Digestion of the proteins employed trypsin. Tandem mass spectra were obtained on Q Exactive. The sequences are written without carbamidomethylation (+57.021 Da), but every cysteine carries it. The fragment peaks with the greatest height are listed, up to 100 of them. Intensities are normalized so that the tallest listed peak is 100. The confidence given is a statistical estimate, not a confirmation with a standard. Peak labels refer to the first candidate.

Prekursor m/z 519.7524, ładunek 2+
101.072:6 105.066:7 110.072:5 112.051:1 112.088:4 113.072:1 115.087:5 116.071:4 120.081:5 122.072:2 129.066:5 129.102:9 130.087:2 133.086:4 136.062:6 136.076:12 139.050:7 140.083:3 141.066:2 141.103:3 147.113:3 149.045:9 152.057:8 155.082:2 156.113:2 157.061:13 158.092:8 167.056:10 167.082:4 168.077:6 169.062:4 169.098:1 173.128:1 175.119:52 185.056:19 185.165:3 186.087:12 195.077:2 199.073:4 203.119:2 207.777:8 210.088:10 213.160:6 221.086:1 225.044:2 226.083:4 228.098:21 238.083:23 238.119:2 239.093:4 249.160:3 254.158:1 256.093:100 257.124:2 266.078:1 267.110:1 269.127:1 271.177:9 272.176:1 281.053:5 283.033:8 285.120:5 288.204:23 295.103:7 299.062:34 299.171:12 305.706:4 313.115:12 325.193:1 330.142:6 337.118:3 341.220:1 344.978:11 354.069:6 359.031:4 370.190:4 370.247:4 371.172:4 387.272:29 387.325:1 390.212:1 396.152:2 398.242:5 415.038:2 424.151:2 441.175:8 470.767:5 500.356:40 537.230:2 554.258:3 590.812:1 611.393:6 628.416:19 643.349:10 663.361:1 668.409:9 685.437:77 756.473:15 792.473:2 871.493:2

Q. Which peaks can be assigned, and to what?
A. 101.072 -> Imm-Q; 112.088 -> Imm-R-NH3; 129.066 -> internal AG; 158.092 -> y1-NH3; 175.119 -> y1; 185.056 -> b2-H3PO4; 185.165 -> internal LV-CO; 186.087 -> internal GQ; 213.160 -> internal LV; 256.093 -> b3-H3PO4; 257.124 -> internal AGQ; 271.177 -> y2-NH3; 283.033 -> b2; 288.204 -> y2; 299.171 -> internal GQL; 313.115 -> b4-H3PO4; 341.220 -> internal QLV; 354.069 -> b3; 370.247 -> y3-NH3; 387.272 -> y3; 398.242 -> internal GQLV; 441.175 -> b5-H3PO4; 470.767 -> precursor-H3PO4²⁺; 500.356 -> y4; 554.258 -> b6-H3PO4; 611.393 -> y5-NH3; 628.416 -> y5; 668.409 -> y6-NH3; 685.437 -> y6; 756.473 -> y7; 871.493 -> y8

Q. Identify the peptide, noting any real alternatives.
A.
#1 S(ph)DAGQLVLR | 0.99